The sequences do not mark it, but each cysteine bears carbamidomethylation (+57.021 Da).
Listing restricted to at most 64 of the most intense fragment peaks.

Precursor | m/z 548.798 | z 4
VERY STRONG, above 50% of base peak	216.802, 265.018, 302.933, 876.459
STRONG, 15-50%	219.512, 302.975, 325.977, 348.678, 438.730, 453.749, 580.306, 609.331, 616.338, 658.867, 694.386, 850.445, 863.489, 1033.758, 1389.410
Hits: {"EKLLEHLPQEVPYNVQQK": "toss-up"}
Interpreted peaks: y5 at 616.338 | y7 +PY at 876.459 | y7(2+) at 438.730 | b7 at 863.489 | b10(2+) +PQE at 609.331 | b11(2+) +V at 658.867

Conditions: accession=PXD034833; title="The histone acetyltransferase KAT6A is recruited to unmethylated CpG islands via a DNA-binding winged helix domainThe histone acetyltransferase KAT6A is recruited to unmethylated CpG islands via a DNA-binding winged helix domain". Material from Homo sapiens was analysed. Conditions of this sample: strain: HEK293; material: cells; extract: FLAG immunoprecipitation. Digestion: trypsin. The instrument in this experiment was Q Exactive HF; ions were fragmented by HCD.